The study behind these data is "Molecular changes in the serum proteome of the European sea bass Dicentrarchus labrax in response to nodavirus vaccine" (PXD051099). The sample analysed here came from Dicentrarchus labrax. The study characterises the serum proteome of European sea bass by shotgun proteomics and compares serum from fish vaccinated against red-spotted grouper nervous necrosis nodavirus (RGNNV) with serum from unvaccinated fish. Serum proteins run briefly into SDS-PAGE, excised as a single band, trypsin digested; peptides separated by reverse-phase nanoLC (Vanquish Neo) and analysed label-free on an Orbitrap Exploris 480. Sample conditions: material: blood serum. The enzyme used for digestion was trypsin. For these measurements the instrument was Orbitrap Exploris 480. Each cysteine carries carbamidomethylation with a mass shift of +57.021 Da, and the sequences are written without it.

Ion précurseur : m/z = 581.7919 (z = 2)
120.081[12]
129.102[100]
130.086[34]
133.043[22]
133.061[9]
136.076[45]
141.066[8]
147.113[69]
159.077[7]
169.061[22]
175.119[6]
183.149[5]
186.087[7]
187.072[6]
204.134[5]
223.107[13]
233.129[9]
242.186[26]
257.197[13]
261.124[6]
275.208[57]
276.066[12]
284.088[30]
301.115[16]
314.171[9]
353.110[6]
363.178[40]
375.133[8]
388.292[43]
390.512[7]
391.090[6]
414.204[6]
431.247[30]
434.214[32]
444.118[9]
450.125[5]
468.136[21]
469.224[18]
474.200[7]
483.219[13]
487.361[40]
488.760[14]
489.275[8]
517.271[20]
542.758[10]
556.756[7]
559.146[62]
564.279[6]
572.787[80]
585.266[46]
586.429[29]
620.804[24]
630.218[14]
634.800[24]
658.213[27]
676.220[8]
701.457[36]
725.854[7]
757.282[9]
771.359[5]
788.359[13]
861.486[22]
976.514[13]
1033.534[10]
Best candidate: EGDCDVVLKK
Reliability: 0.99
Modified residues: only the fixed ones
Formula: C48H83N13O18S
Error: -0.6 ppm
Matched intensity: 66%
Cleavages seen: 9 of 9
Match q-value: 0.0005
Peptide ends: one end was not made by the enzyme
Fragment assignments:
- 129.102: y1-18
- 130.086: y1-17
- 133.043: imm(C(cam))
- 147.113: y1
- 159.077: a2
- 169.061: b2-18
- 187.072: b2
- 242.186: internal LK
- 257.197: y2-18
- 275.208: y2
- 276.066: internal DC
- 284.088: b3-18
- 314.171: internal DVV
- 375.133: internal CDV
- 388.292: y3
- 391.090: internal DCD
- 431.247: y7^2
- 444.118: b4-18
- 474.200: internal CDVV
- 487.361: y4
- 488.760: y8^2
- 517.271: y9^2
- 559.146: b5-18
- 572.787: parent-18^2
- 586.429: y5
- 658.213: b6-18
- 676.220: b6
- 701.457: y6
- 757.282: b7-18
- 861.486: y7
- 976.514: y8
- 1033.534: y9